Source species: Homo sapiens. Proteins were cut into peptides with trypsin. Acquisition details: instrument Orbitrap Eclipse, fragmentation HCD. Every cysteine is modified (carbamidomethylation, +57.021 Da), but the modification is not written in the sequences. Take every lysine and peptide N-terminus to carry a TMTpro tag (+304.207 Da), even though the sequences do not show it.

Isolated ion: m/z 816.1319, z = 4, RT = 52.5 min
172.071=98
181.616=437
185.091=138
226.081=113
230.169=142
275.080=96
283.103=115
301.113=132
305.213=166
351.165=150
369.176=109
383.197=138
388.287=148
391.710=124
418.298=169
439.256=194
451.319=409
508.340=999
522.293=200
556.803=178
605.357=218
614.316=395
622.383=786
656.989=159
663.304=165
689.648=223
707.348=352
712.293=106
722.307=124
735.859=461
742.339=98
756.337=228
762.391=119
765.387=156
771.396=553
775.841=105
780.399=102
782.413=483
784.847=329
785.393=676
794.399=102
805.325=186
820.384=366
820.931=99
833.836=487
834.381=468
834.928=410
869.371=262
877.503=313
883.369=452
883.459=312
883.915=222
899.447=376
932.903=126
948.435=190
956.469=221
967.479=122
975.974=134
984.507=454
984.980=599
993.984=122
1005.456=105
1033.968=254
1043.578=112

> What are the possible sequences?
LSSERPS(+79.97)S(+79.97)DGEGVVENGITTCNGK
Est. probability: 95%

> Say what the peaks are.
451.319: y1 | 508.340: y2 | 622.383: y3 | 782.413: y4 | 391.710: y4++ | 883.459: y5 | 984.507: y6 | 418.298: b1 | 877.503: b5 | 439.256: b5++ | 712.293: b9++ | 805.325: b11++ | 833.836: b12++ | 883.369: b13++ | 932.903: b14++ | 605.357: y3-NH3 | 765.387: y4-NH3 | 383.197: y4-NH3++ | 967.479: y6-NH3 | 1043.578: b7-H3PO4 | 522.293: b7-H3PO4++ | 663.304: b9-H3PO4++ | 756.337: b11-H3PO4++ | 784.847: b12-H3PO4++ | 834.381: b13-H3PO4++ | 883.915: b14-H3PO4++ | 948.435: b15-H3PO4++ | 1005.456: b16-H3PO4++ | 1033.968: b17-H3PO4++ | 172.071: NG internal | 275.080: CN internal | 283.103: ENG-H2O internal | 301.113: ENG internal | 305.213: tag ion

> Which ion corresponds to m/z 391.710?
m/z 391.710 is due to y4++, that is, the last 4 residues (CNGK), charge 2+.